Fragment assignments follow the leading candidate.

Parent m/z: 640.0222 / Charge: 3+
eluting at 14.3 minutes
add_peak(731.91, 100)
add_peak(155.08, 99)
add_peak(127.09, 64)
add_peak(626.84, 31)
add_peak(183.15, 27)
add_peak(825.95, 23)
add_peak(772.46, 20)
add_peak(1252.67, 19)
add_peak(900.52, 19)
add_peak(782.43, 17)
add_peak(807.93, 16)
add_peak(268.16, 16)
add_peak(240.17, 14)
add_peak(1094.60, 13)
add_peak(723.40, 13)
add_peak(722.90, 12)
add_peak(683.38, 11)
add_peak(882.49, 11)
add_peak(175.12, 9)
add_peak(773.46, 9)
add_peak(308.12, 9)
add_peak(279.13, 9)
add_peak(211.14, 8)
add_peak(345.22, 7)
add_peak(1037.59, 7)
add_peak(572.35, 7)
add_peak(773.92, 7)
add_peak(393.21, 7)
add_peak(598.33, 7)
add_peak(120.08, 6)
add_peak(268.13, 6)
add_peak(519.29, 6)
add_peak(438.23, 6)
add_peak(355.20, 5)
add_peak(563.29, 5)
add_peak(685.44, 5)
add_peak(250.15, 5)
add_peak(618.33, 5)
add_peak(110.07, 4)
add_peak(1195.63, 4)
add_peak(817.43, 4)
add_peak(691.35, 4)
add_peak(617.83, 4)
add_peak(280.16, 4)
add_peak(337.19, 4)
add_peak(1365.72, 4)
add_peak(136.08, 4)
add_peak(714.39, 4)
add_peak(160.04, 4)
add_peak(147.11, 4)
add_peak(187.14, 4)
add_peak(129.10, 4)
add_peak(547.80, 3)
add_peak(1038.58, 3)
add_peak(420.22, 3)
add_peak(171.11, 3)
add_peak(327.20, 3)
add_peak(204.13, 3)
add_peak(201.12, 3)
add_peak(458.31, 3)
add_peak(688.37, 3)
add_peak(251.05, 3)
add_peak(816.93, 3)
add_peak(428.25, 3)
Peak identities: y1 (175.12) | y3 (345.22) | y4 (458.31) | y5 (572.35) | y6 (685.44) | y7 (772.46) | y8 (900.52) | y9²⁺ (519.29) | y10 (1094.60) | y10²⁺ (547.80) | y11²⁺ (598.33) | y12 (1252.67) | y12²⁺ (626.84) | y13²⁺ (683.38) | y14²⁺ (731.91) | y15²⁺ (782.43) | y16²⁺ (825.95) | y17²⁺ (882.49) | b2 (155.08) | b3 (268.16) | b4 (355.20) | b8 (723.40) | y12-H2O²⁺ (617.83) | y14-H2O²⁺ (722.90) | y15-NH3²⁺ (773.92) | y16-H2O²⁺ (816.93) | y16-NH3²⁺ (817.43) | b3-H2O (250.15) | b4-H2O (337.19) | b5-H2O (438.23) | a2 (127.09) | a3 (240.17) | a4 (327.20) | internal IG (171.11) | internal PI-CO (183.15) | internal IS (201.12) | internal PI (211.14) | internal SLNL (428.25) | internal PIGTGH (563.29) | Imm-H (110.07) | y12-H2O²⁺ M+1 (618.33)
Peptide: GPISTPIGTGHQSLNLGLR
Match probability: 99%
Mods: none; Chemical formula: C83H140N26O26; Mass error: +0.8 ppm; Intensity explained: 83%; Precursor neutral mass: 1917.045 Da

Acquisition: The study's record names Dictyostelium discoideum and Salmonella enterica subsp. enterica serovar Typhimurium str. 14028S. Sample details: fraction: gel slice 7. The proteins were cleaved with trypsin. Run on Q Exactive, fragmented with HCD.